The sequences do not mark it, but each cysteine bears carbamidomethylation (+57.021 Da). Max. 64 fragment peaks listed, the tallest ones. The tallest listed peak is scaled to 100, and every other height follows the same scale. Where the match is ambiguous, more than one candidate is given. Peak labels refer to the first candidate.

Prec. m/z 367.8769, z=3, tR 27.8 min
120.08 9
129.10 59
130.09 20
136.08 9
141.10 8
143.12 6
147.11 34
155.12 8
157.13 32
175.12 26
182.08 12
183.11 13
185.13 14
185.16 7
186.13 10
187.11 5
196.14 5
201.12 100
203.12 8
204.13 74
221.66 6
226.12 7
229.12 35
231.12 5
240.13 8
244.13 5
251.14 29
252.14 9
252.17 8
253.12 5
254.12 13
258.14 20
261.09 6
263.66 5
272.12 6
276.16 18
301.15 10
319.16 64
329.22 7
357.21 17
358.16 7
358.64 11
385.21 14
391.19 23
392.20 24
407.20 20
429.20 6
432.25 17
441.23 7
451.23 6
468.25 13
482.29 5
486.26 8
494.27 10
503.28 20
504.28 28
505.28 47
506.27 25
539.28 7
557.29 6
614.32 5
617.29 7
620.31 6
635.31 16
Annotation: 147.11 (y1); 204.13 (y2); 319.16 (y3); 432.25 (y4); 503.28 (y5); 357.21 (b3); 129.10 (y1-H2O); 130.09 (y1-NH3); 186.13 (y2-H2O); 187.11 (y2-NH3); 301.15 (y3-H2O); 486.26 (y5-NH3); 614.32 (y6-H2O); 441.23 (b8-NH3^2); 329.22 (a3); 358.16 (internal-DLE); 429.20 (internal-DLEA)
Likeliest peptide: LKDLEAIN[+0.9840]GK (99%)
Modified residues: deamidation on N8; Molecular formula: C48H84N12O17; Error: +1.0 ppm; Intensity explained: 34%; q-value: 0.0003; Observed mass: 1100.609 Da

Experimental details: Biological source: Moorella thermoacetica ATCC 39073. Proteins were proteolysed with trypsin. The peptide ions were fragmented by HCD; the mass spectrometer was Orbitrap Fusion Lumos.